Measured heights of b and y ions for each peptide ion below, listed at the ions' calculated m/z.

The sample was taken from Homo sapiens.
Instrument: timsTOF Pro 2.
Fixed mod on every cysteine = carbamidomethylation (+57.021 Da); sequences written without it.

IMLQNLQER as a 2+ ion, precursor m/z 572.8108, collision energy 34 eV
245.132 31 b2
304.162 42 y2
432.220 52 y3
545.304 68 y4
600.317 32 b5
659.347 100 y5
787.406 58 y6
900.490 59 y7
1031.530 20 y8

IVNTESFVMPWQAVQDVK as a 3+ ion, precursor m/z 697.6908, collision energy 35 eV
246.181 87 y2
361.208 80 y3
487.259 95 y8 2+
489.267 88 y4
535.785 100 y9 2+
557.293 78 b5
588.335 61 y5
601.305 68 y10 2+
644.325 33 b6
659.372 69 y6
787.431 68 y7
791.393 65 b7
890.462 48 b8
973.510 25 y8
1021.502 15 b9
1070.563 54 y9

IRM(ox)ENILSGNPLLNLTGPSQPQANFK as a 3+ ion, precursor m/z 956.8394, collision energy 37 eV
479.261 85 y4
508.762 72 y9 2+
587.796 100 y11 2+
607.320 63 y5
621.319 68 b11 2+
677.861 54 b12 2+
704.373 26 y6
734.403 53 b13 2+
791.424 24 b14 2+
847.967 18 b15 2+
886.482 27 b7
898.490 64 b16 2+
927.001 59 b17 2+
992.018 95 y19 2+
1016.516 42 y9
1073.537 81 y10
1144.578 29 b10
1174.585 33 y11
1287.669 46 y12
1401.712 42 y13

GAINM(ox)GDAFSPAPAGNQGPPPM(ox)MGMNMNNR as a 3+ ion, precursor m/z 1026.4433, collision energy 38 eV
534.245 38 y4
703.296 76 y12 2+
731.807 62 y13 2+
746.314 62 b8
795.836 72 y14 2+
836.350 63 y7
881.368 69 y16 2+
893.382 64 b9
965.413 88 y18 2+
980.414 63 b10
1000.932 91 y19 2+
1049.458 100 y20 2+
1092.974 43 y21 2+
1148.504 36 b12
1166.508 53 y22 2+
1211.479 25 y10
1361.569 61 y26 2+
1373.615 22 b15
1405.584 26 y12

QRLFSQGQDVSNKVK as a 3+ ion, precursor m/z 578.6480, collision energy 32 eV
409.219 71 b7 2+
459.256 90 y8 2+
488.319 54 y4
530.762 98 b9 2+
545.319 58 b4
623.812 100 b11 2+
632.352 58 b5
789.446 71 y7
817.432 68 b7
917.505 40 y8
945.490 54 b8
1189.617 76 y11

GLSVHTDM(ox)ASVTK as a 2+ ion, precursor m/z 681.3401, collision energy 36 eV
258.145 100 b3
347.229 67 y3
494.272 64 b5
710.347 33 b7
868.408 25 y8
1005.467 71 y9
1015.451 40 b10
1104.535 29 y10
1114.520 49 b11
1215.567 39 b12

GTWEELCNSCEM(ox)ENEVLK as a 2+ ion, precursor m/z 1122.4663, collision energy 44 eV
260.197 69 y2
359.265 92 y3
603.241 100 b5
876.356 37 b7
1254.534 47 y10

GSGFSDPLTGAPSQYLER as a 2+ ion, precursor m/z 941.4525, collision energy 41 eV
648.262 45 b7
761.346 58 b8
862.394 100 b9
963.489 32 y8
1020.511 44 y9
1121.559 39 y10
1234.643 42 y11